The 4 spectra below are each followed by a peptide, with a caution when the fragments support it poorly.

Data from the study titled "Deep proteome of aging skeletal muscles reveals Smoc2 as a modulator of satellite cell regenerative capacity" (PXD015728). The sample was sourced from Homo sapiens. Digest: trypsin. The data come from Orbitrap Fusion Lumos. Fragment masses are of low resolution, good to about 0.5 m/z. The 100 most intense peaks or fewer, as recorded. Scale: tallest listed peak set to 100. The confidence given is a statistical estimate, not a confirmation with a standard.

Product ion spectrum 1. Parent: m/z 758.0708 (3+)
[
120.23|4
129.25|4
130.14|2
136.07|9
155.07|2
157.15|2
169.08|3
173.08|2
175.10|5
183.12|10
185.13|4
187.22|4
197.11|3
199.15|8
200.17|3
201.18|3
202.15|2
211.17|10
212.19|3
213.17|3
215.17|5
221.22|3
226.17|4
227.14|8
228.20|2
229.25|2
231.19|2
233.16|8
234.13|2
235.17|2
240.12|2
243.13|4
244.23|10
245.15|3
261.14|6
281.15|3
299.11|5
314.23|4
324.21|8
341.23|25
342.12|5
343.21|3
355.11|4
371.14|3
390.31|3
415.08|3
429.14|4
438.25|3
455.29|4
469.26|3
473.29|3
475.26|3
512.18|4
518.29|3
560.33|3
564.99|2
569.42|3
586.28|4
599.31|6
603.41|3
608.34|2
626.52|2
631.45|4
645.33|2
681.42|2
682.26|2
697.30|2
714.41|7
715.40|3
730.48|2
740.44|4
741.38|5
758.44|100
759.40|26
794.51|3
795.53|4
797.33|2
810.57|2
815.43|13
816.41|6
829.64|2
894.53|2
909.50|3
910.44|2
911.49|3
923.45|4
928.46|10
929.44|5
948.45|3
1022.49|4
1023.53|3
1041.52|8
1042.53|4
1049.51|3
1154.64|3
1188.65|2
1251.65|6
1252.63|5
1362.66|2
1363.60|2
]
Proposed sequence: IILSGTPIQNNVLELWSLFD - very low, 30%; else RSPSPGSQGPAGSGRSGHLRPAR - very low, 5%
Ions assigned (top candidate): 281.15 y2, 909.50 y7, 1022.49 y8, 227.14 b2, 795.53 b8, 923.45 b9, 199.15 a2, 120.23 imm(F), 1023.53 y8 13C

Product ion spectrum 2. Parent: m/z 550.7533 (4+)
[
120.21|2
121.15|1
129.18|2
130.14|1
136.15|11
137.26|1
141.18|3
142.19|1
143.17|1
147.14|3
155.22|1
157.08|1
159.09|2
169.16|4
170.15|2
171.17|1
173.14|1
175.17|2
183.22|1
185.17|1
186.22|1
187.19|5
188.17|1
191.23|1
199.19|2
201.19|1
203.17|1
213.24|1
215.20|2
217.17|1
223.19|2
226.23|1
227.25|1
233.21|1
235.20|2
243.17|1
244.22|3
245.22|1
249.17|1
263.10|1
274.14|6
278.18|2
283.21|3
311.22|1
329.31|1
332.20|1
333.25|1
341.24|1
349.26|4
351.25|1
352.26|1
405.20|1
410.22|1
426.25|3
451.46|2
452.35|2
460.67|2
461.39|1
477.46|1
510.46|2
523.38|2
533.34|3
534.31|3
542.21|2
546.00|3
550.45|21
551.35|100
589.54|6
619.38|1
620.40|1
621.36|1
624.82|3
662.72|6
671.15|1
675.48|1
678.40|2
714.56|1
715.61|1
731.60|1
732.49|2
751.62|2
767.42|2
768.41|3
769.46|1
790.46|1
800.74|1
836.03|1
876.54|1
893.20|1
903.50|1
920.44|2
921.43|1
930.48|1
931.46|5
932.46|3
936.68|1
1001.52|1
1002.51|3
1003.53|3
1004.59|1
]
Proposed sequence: YFDFLSSYSAVNQGHCHPK - very high, 99%
Explained intensity: 17%
Ions assigned: 147.14 y1, 244.22 y2, 191.23 y3^2, 621.36 y5, 678.40 y6, 920.44 y8, 510.46 y9^2, 546.00 y10^2, 589.54 y11^2, 671.15 y12^2, 714.56 y13^2, 311.22 b2, 426.25 b3, 790.46 b14^2, 129.18 y1-H2O, 226.23 y2-H2O, 936.68 y17-H2O^2, 283.21 a2, 120.21 imm(F), 136.15 imm(Y), 921.43 y8 13C

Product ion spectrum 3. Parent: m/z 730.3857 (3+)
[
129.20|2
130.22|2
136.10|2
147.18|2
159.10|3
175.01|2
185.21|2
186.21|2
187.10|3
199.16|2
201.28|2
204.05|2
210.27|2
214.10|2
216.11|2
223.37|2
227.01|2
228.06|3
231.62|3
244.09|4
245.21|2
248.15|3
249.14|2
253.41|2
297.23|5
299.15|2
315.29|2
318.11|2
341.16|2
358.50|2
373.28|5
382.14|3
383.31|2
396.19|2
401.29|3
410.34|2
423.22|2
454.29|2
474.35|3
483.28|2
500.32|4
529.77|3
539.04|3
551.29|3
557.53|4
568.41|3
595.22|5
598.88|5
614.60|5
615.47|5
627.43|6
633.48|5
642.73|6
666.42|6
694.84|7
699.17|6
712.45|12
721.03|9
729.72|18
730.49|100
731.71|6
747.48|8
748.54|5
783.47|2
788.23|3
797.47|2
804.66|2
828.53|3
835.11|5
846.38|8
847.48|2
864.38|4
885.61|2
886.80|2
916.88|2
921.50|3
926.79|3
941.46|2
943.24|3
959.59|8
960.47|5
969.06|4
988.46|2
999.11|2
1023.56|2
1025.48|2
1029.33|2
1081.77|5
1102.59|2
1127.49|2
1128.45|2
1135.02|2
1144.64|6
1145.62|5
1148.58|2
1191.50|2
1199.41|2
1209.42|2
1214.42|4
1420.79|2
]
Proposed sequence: SKVTLDKESLIQVQDWDGK - low, 50%
Ions assigned: 147.18 y1, 204.05 y2, 253.41 y4^2, 216.11 b2, 315.29 b3, 988.46 b9, 551.29 b10^2, 187.10 y2-NH3, 199.16 b2-NH3, 297.23 b3-H2O, 159.10 imm(W)

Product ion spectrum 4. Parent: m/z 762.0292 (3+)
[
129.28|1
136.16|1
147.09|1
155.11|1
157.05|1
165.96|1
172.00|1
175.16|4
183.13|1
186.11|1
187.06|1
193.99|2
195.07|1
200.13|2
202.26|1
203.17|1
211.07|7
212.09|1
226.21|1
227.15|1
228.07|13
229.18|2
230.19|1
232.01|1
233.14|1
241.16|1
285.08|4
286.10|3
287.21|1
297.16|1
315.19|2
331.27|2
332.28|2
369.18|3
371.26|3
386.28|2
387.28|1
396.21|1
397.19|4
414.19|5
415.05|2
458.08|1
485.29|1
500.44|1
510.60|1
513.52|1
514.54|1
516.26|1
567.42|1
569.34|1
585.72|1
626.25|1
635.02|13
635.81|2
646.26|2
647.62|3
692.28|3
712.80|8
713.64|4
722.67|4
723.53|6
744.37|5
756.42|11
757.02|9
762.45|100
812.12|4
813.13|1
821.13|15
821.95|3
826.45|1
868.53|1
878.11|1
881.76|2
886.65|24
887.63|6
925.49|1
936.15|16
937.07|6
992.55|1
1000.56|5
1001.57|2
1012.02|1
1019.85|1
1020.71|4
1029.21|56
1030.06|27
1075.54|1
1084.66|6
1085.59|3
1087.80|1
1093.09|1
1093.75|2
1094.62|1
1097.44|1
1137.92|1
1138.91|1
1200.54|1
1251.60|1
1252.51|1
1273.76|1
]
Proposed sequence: VQGEVMEGADNQGAGEQGRPVR - very high, 99%
Explained intensity: 38%
Ions assigned: 175.16 y1, 371.26 y3, 635.02 y12^2, 692.28 y13^2, 821.13 y16^2, 886.65 y17^2, 936.15 y18^2, 1000.56 y19^2, 1029.21 y20^2, 1093.09 y21^2, 228.07 b2, 285.08 b3, 414.19 b4, 157.05 y1-H2O, 211.07 b2-NH3, 396.21 b4-H2O, 397.19 b4-NH3, 200.13 a2, 415.05 b4 13C